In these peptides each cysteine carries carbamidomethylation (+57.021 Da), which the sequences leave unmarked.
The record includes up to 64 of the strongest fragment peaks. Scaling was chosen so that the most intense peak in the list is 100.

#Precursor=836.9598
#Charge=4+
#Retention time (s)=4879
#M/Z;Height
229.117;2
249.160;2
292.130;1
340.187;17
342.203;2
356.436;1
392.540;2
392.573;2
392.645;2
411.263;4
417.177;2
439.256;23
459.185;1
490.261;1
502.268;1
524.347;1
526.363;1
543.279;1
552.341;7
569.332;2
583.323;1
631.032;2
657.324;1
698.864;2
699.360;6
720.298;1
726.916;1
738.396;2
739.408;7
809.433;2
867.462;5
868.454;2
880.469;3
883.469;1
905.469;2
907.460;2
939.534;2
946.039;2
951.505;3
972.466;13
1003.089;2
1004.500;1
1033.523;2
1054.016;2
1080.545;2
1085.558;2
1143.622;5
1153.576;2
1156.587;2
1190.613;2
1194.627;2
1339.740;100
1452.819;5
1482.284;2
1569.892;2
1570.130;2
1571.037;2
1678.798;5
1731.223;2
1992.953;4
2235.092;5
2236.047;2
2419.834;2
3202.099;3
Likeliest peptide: VVSGENASLDIANALPLEVIPVGFTVHNVELK
Chance of being right: 90%
Other candidates: none found
Monoisotopic mass: 3343.8028 Da
Precursor error: +2.2 ppm
Observed mass: 3343.810 Da
Order not fixed by the main ion series: V1-A7, S8-D10, N13-L15, P16-V19, P21-V22, G23-F24, T25-V26, H27-K32
Matched peaks: 1339.740 (y12) | 439.256 (internal PLEV) | 340.187 (internal PLE) | 972.466 (b10) | 552.341 (internal PLEVI) | 739.408 (y6) | 1452.819 (y13) | 1143.622 (y10) | 946.039 (y17^2) | 1156.587 (b12) | 229.117 (internal LD) | 631.032 (y17^3) | 342.203 (internal LDI) | 939.534 (y8) | 1085.558 (b11) | 726.916 (y13^2) | 657.324 (b7) | 502.268 (internal PVGFT)

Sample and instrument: Recorded for this sample: organism: Treponema phagedenis; material: cell pellet. Digestion: trypsin. Measurements were performed with Q Exactive as the instrument.